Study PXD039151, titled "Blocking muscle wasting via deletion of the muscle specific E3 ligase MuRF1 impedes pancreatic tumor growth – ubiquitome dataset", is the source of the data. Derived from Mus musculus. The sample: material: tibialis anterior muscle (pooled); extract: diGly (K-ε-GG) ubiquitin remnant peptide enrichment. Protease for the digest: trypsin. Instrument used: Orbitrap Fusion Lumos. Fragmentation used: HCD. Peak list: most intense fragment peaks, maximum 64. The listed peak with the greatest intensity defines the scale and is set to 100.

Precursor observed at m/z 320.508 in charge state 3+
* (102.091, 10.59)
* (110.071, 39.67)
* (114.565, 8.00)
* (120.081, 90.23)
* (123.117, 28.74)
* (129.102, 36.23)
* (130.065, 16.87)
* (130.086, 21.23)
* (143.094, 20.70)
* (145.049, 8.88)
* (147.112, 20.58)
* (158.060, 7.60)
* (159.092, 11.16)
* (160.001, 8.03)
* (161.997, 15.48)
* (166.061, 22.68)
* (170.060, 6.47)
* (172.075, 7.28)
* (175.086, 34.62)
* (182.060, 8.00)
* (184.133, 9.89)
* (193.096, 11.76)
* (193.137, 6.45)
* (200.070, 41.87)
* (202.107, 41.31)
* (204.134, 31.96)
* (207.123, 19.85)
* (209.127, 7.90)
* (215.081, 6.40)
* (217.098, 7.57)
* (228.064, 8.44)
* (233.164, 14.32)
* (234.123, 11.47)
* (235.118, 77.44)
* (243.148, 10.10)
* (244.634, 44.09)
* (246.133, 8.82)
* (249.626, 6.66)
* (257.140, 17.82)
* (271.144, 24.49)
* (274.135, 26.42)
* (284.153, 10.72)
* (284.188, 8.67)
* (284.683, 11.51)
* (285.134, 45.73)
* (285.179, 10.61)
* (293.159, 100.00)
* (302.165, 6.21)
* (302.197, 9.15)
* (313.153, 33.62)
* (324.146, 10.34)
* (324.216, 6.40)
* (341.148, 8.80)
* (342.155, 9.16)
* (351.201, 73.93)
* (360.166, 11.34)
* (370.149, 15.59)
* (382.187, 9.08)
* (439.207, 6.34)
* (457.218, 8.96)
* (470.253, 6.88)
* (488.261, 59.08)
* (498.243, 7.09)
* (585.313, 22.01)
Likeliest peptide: NFLPHFGK, very strong
Mods: none | Cleavages seen: 5 of 7 | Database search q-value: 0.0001 | Protein: AMP deaminase 1 (Ampd1, Q3V1D3) | Measured neutral mass: 958.502 Da
Annotation:
* (102.091, 10.59) (?)
* (110.071, 39.67) (immonium H)
* (114.565, 8.00) (?)
* (120.081, 90.23) (immonium F)
* (123.117, 28.74) (?)
* (129.102, 36.23) (y1-H2O+)
* (130.065, 16.87) (?)
* (130.086, 21.23) (y1-NH3+)
* (143.094, 20.70) (?)
* (145.049, 8.88) (?)
* (147.112, 20.58) (y1+)
* (158.060, 7.60) (?)
* (159.092, 11.16) (?)
* (160.001, 8.03) (?)
* (161.997, 15.48) (?)
* (166.061, 22.68) (?)
* (170.060, 6.47) (?)
* (172.075, 7.28) (?)
* (175.086, 34.62) (?)
* (182.060, 8.00) (?)
* (184.133, 9.89) (?)
* (193.096, 11.76) (?)
* (193.137, 6.45) (?)
* (200.070, 41.87) (?)
* (202.107, 41.31) (?)
* (204.134, 31.96) (y2+)
* (207.123, 19.85) (?)
* (209.127, 7.90) (?)
* (215.081, 6.40) (?)
* (217.098, 7.57) (?)
* (228.064, 8.44) (?)
* (233.164, 14.32) (?)
* (234.123, 11.47) (a2+)
* (235.118, 77.44) (?)
* (243.148, 10.10) (?)
* (244.634, 44.09) (y4++)
* (246.133, 8.82) (?)
* (249.626, 6.66) (?)
* (257.140, 17.82) (?)
* (271.144, 24.49) (?)
* (274.135, 26.42) (?)
* (284.153, 10.72) (?)
* (284.188, 8.67) (?)
* (284.683, 11.51) (?)
* (285.134, 45.73) (?)
* (285.179, 10.61) (?)
* (293.159, 100.00) (y5++)
* (302.165, 6.21) (?)
* (302.197, 9.15) (?)
* (313.153, 33.62) (?)
* (324.146, 10.34) (?)
* (324.216, 6.40) (?)
* (341.148, 8.80) (?)
* (342.155, 9.16) (internal HFG)
* (351.201, 73.93) (y3+)
* (360.166, 11.34) (?)
* (370.149, 15.59) (?)
* (382.187, 9.08) (internal PHF)
* (439.207, 6.34) (internal PHFG)
* (457.218, 8.96) (?)
* (470.253, 6.88) (y4-H2O+)
* (488.261, 59.08) (y4+)
* (498.243, 7.09) (?)
* (585.313, 22.01) (y5+)